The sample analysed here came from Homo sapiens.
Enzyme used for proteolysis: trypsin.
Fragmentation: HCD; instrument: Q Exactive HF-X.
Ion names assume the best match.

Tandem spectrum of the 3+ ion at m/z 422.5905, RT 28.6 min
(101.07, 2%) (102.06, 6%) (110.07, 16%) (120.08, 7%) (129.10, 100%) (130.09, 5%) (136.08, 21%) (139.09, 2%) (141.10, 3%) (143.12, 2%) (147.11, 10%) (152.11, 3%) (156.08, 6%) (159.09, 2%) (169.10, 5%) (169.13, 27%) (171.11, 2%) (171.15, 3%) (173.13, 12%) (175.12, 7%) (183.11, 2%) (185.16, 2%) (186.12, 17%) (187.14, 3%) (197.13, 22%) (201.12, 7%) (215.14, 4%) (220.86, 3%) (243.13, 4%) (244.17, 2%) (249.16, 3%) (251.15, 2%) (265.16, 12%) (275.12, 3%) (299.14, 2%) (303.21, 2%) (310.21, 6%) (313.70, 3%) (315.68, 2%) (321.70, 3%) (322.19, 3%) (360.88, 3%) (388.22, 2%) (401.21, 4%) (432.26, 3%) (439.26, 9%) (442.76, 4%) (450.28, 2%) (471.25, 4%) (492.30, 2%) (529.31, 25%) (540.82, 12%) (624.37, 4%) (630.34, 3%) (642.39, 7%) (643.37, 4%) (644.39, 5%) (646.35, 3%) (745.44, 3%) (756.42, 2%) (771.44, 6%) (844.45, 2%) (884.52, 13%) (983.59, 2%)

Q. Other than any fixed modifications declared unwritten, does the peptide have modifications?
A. No modifications to list.

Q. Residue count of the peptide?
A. Length: 11 residues.

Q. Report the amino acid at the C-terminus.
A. K, that is, lysine.

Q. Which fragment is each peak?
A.
147.11 y1
303.21 y2
152.11 y2^2
432.26 y3
529.31 y4
265.16 y4^2
642.39 y5
321.70 y5^2
771.44 y6
884.52 y7
442.76 y7^2
983.59 y8
492.30 y8^2
540.82 y9^2
360.88 y9^3
186.12 b2
624.37 b6
129.10 y1-H2O
130.09 y1-NH3
169.10 b2-NH3
183.11 b4-NH3^2
310.21 internal-PVL
439.26 internal-PVLE
102.06 Imm-E

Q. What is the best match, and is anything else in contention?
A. GKPVLELPERK
Probability correct: 99%
Also possible: nothing close